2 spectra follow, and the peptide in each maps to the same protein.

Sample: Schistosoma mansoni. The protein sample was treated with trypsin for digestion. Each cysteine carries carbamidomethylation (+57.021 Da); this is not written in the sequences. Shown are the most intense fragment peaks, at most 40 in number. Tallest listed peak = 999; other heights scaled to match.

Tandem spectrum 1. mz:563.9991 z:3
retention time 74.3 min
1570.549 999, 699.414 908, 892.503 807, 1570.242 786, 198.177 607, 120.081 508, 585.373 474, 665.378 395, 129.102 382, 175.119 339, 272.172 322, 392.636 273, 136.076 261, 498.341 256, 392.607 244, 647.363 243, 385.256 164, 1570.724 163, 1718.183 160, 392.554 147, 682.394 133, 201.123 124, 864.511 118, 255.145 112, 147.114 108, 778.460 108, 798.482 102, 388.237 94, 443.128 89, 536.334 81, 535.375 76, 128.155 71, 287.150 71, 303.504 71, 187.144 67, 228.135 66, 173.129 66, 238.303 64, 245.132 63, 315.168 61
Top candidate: FRFLTLNVNSLLPR (firm)
Peak annotations:
1570.549 999 (?), 699.414 908 (y6), 892.503 807 (b7), 1570.242 786 (?), 198.177 607 (?), 120.081 508 (F immonium), 585.373 474 (y5), 665.378 395 (b5), 129.102 382 (?), 175.119 339 (y1), 272.172 322 (y2), 392.636 273 (?), 136.076 261 (?), 498.341 256 (y4), 392.607 244 (?), 647.363 243 (b5-H2O), 385.256 164 (y3), 1570.724 163 (?), 1718.183 160 (?), 392.554 147 (?), 682.394 133 (y6-NH3), 201.123 124 (internal SL), 864.511 118 (a7), 255.145 112 (y2-NH3), 147.114 108 (?), 778.460 108 (b6), 798.482 102 (y7), 388.237 94 (?), 443.128 89 (?), 536.334 81 (?), 535.375 76 (?), 128.155 71 (?), 287.150 71 (b2-NH3), 303.504 71 (?), 187.144 67 (?), 228.135 66 (internal LN), 173.129 66 (internal SL-CO), 238.303 64 (?), 245.132 63 (?), 315.168 61 (internal NSL)

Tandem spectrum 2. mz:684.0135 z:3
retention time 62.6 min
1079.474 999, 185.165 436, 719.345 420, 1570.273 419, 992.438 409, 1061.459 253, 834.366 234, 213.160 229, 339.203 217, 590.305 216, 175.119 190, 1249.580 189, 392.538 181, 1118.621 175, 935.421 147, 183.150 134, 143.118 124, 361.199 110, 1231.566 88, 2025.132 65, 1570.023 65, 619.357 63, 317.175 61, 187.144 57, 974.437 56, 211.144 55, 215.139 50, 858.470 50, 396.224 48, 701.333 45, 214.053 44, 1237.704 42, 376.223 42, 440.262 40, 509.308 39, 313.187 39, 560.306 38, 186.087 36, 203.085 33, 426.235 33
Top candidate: VLYSPLQGISGTDETQWR (firm)
Peak annotations:
1079.474 999 (y9), 185.165 436 (a2), 719.345 420 (y5), 1570.273 419 (?), 992.438 409 (y8), 1061.459 253 (y9-H2O), 834.366 234 (y6), 213.160 229 (b2), 339.203 217 (internal PLQ), 590.305 216 (y4), 175.119 190 (y1), 1249.580 189 (y11), 392.538 181 (?), 1118.621 175 (?), 935.421 147 (y7), 183.150 134 (internal PL-CO), 143.118 124 (?), 361.199 110 (y2), 1231.566 88 (y11-H2O), 2025.132 65 (?), 1570.023 65 (?), 619.357 63 (?), 317.175 61 (?), 187.144 57 (?), 974.437 56 (y8-H2O), 211.144 55 (internal PL), 215.139 50 (?), 858.470 50 (b8), 396.224 48 (internal PLQG), 701.333 45 (y5-H2O), 214.053 44 (?), 1237.704 42 (?), 376.223 42 (b3), 440.262 40 (?), 509.308 39 (internal PLQGI), 313.187 39 (?), 560.306 38 (b5), 186.087 36 (internal QG), 203.085 33 (?), 426.235 33 (internal SPLQ)

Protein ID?
Putative macroglobulin/complement (A0A3Q0KJ08).